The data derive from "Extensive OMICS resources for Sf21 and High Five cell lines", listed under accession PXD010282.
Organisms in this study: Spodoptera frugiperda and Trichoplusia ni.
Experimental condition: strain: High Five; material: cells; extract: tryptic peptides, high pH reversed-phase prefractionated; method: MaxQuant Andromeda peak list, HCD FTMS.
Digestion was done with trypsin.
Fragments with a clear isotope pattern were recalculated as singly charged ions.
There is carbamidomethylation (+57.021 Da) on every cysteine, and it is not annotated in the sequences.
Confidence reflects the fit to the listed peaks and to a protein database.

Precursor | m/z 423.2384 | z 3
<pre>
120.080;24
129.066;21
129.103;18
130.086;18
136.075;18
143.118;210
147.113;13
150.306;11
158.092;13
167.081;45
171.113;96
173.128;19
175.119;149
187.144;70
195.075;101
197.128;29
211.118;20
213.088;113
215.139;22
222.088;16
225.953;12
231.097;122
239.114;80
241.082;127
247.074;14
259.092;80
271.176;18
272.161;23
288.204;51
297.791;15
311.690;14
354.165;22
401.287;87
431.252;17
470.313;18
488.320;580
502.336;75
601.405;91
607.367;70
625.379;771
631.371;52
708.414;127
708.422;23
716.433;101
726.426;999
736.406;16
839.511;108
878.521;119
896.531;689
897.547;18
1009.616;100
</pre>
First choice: EELGITHSLIR, probability 99%
PTMs: none | Calculated mass: 1266.6932 Da | Precursor mass error: +0.1 ppm | Share of listed intensity explained: 85% | Cleavages seen: 9 of 10 | Protein's organism: Trichoplusia ni | Observed mass: 1266.693 Da | Stretches of unproven order: none
What each peak is: 143.118 LG-CO internal | 158.092 y1-NH3 | 171.113 LG internal | 175.119 y1 | 187.144 IT-CO internal | 197.128 IT-H2O internal | 211.118 TH-CO internal | 215.139 IT internal | 231.097 a2 | 239.114 TH internal | 241.082 b2-H2O | 259.092 b2 | 271.176 y2-NH3 | 272.161 GIT internal | 288.204 y2 | 354.165 b3-H2O | 401.287 y3 | 470.313 y4-H2O | 488.320 y4 | 607.367 y5-H2O | 625.379 y5 | 708.414 y6-H2O | 726.426 y6 | 839.511 y7 | 878.521 y8-H2O | 896.531 y8 | 1009.616 y9